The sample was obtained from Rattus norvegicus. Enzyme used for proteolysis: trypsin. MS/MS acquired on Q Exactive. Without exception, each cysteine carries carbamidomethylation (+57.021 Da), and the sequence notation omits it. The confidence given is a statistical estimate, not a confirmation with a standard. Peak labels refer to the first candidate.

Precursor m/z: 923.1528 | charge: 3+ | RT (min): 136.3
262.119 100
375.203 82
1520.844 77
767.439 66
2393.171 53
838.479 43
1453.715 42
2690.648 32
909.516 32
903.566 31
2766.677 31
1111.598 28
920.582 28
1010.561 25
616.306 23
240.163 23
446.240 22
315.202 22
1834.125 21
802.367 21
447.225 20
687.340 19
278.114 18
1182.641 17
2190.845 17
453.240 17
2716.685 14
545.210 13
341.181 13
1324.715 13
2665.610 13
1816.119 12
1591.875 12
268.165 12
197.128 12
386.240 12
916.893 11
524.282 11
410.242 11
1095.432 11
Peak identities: 197.128 -> internal PV; 262.119 -> b2; 268.165 -> internal APV; 315.202 -> y3; 341.181 -> internal TAAP; 375.203 -> b3; 386.240 -> y4; 410.242 -> internal PVAAA; 446.240 -> b4; 447.225 -> internal FLAD; 767.439 -> y9; 838.479 -> y10; 909.516 -> y11; 1010.561 -> y12; 1111.598 -> y13; 1182.641 -> y14; 1324.715 -> y16; 1520.844 -> y18; 1591.875 -> y19
Peptide: [Carbamyl]-AFLADPSAFAAAAPVAAATTAAPAAAAAPAK
Probability: 0.40
Measured neutral mass: 2766.437 Da